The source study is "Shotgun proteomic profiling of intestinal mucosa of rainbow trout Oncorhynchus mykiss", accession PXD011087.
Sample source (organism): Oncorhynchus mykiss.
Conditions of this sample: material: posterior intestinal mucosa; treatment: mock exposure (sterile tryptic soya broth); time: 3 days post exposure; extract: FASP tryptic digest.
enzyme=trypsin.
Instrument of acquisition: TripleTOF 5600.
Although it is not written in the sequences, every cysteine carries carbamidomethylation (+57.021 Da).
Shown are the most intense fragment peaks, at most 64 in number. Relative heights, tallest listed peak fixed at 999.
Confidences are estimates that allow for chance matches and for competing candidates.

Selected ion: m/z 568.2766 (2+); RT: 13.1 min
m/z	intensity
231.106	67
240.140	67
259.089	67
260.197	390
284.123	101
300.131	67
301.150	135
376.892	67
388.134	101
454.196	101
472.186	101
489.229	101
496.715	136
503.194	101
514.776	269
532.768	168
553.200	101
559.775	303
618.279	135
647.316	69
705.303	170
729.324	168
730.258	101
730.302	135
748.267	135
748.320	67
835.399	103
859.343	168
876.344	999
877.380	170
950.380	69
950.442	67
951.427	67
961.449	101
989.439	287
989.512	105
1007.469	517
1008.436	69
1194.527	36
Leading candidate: KGDSTEEELK
Posterior probability: 50%
Close rivals: KGDSTEEEIK (prob. 50%)
Neutral mass: 1134.539 Da
Ions assigned for the first candidate: {"876.344": "b8", "1007.469": "y9", "260.197": "y2", "559.775": "precursor-NH3^2", "989.439": "b9", "859.343": "b8-NH3", "301.150": "b3", "618.279": "b6", "730.302": "b7-NH3", "835.399": "y7", "284.123": "b3-NH3", "388.134": "int. EEE", "489.229": "b5", "961.449": "a9", "647.316": "y5", "950.442": "y8"}